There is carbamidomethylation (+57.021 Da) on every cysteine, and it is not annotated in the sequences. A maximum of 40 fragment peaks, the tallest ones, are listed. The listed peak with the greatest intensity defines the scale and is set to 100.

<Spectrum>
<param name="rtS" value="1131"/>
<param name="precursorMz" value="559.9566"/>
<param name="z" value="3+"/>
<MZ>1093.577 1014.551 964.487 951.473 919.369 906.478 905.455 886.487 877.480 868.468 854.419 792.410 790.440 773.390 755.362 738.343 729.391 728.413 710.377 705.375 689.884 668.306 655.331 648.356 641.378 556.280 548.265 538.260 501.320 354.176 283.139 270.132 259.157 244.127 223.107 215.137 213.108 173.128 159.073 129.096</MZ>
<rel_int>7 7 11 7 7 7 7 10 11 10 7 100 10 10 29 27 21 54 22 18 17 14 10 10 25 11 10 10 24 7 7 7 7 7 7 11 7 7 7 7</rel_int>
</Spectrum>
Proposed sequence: QATKDAGTISGM[Oxidation]NVLR
P(correct): 0.90
Lower-ranked matches: none
Mods: oxidation on M12 | Molecular formula: C68H120N22O25S | Calculated mass: 1676.8516 Da | Explained intensity: 43% | Order not fixed by the main ion series: Q1-T8, N13-R16
Fragment assignments: {"283.139": "b3-H2O", "501.320": "y4", "641.378": "y6-CH4SO", "648.356": "y5", "705.375": "y6", "728.413": "y7-CH4SO", "773.390": "b8", "792.410": "y7", "868.468": "b9-H2O"}

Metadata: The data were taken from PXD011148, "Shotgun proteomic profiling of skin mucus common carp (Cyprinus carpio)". Source organism: Cyprinus carpio. Recorded for this sample: material: skin mucus; treatment: Ichthyophthirius multifiliis exposure by cohabitation; time: 1 day post-exposure; group: exposed 1 day. The digest was prepared with trypsin. What were the spectra measured on? TripleTOF 5600.